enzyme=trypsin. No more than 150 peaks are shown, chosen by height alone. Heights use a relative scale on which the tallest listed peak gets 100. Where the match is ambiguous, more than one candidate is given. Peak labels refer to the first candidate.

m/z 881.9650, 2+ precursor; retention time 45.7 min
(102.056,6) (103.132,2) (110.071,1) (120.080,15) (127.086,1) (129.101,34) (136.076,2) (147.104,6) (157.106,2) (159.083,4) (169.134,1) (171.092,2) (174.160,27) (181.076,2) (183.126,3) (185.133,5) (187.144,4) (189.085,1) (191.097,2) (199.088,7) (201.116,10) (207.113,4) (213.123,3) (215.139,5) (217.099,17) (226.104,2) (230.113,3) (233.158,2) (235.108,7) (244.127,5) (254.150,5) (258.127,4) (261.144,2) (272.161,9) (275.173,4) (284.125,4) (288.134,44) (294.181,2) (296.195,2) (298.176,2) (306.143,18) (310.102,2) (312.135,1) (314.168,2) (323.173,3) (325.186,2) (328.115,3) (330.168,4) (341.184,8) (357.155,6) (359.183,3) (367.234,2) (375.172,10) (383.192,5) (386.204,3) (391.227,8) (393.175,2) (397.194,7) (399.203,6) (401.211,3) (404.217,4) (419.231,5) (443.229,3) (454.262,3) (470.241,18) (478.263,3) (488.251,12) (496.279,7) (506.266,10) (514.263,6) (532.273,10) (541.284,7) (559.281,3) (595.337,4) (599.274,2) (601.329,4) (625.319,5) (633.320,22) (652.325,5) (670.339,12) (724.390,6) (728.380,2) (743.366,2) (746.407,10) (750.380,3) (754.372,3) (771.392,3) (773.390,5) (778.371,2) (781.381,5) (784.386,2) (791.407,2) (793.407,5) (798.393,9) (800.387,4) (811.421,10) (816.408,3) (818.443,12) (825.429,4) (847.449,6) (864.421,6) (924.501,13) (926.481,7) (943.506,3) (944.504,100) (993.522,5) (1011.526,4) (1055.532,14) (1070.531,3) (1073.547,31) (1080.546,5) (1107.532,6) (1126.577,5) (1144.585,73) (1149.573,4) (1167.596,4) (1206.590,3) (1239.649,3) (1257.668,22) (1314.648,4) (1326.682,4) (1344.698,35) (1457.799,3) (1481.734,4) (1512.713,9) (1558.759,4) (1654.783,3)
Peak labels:
imm E: 102.056
imm F: 120.080
y1-18: 129.101
TL-28 internal: 187.144
a2: 207.113
TL internal: 215.139
b2-18: 217.099
TQ internal: 230.113
b2: 235.108
SAL-18 internal: 254.150
SAL internal: 272.161
y2: 275.173
b3-18: 288.134
b3: 306.143
y3-18: 386.204
y3: 404.217
b4: 419.231
a5: 478.263
b5-18: 488.251
b5: 506.266
y4-18: 514.263
y4: 532.273
b6-18: 601.329
y5: 633.320
PTLTQE internal: 670.339
y6: 746.407
y7: 847.449
y8-18: 926.481
y8: 944.504
y9-18: 1055.532
y9: 1073.547
y10-18: 1126.577
y10: 1144.585
y11-18: 1239.649
y11: 1257.668
y12-18: 1326.682
y12: 1344.698
y13: 1457.799
Candidates, best first:
1. FSALSIAEPTLTQEQK (confidence 99%)
Mods: none; Bonds covered: 13 of 15; Order not shown by the fragments: F1-S2, Q15-K16